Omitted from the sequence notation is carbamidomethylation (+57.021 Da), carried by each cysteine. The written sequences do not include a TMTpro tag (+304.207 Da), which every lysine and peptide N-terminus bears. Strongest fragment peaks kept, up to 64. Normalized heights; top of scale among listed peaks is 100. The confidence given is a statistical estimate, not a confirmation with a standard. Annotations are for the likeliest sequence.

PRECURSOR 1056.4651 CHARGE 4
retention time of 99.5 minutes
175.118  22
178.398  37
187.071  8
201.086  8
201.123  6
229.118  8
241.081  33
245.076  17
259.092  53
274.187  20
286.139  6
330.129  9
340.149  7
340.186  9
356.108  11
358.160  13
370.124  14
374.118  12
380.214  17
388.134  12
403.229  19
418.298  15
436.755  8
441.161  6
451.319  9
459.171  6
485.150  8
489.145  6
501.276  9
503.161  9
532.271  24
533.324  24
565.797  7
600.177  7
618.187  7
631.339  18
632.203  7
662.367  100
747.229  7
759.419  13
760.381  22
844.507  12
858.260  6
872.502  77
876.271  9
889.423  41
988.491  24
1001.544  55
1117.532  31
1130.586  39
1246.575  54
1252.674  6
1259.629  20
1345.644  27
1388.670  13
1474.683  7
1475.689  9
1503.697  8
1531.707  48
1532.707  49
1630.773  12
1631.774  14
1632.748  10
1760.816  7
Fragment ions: y_1 +R (175.12); y_2 +V (274.19); y_3 +E (403.23); y_4 +E (532.27); y_5 +V (631.34); y_6 +E (760.38); y_7 +E (889.42); y_8 +V (988.49); y_9 +E (1117.53); y_10 +E (1246.58); y_11 +V (1345.64); y_12 +E (1474.68); y_13 +G (1531.71); y_14 +V (1630.77); b_1 +I (418.30); b_2 +D (533.32); b_3 +E (662.37); b_4 +P (759.42); b_5 +I (872.50); b_6 +E (1001.54); b_7 +E (1130.59); b_8 +E (1259.63); b_9 +E (1388.67); b_10 +D (1503.70); b_11 +E (1632.75); a_5 (844.51); internal GE (187.07); internal EA (201.09); internal EV-28 (201.12); internal EV (229.12); internal EE-18 (241.08); internal DE (245.08); internal EE (259.09); internal EVG (286.14); internal EEA (330.13); internal EEV-18 (340.15); internal EPI (340.19); internal EED-18 (356.11); internal EEV (358.16); internal EEE-18 (370.12); internal EED (374.12); internal EEE (388.13); internal EEEA (459.17); internal EDED (489.15); internal EEED (503.16); y_12 13C (1475.69); y_13 13C (1532.71); y_14 13C (1631.77)
Peptide: IDEPIEEEEDEDEEEEAEEVGEVEEVEEVEEVR
Chance of being right: 99%
Lower-ranked matches: none
PTMs: only the fixed ones
Molecular formula: C168[13C]7H269N37[15N]2O81
Monoisotopic mass: 4221.8305 Da
Error: +0.2 ppm
Explained intensity: 87%
Bond coverage: 25 of 32
Neutral mass: 4221.831 Da

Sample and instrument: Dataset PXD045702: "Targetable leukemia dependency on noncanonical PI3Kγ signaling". Sample source (organism): Homo sapiens. Sample conditions: extract: phosphopeptide enrichment (Fe-NTA). The enzyme used for digestion was trypsin. Precursors were fragmented using HCD; instrument: Orbitrap Fusion Lumos.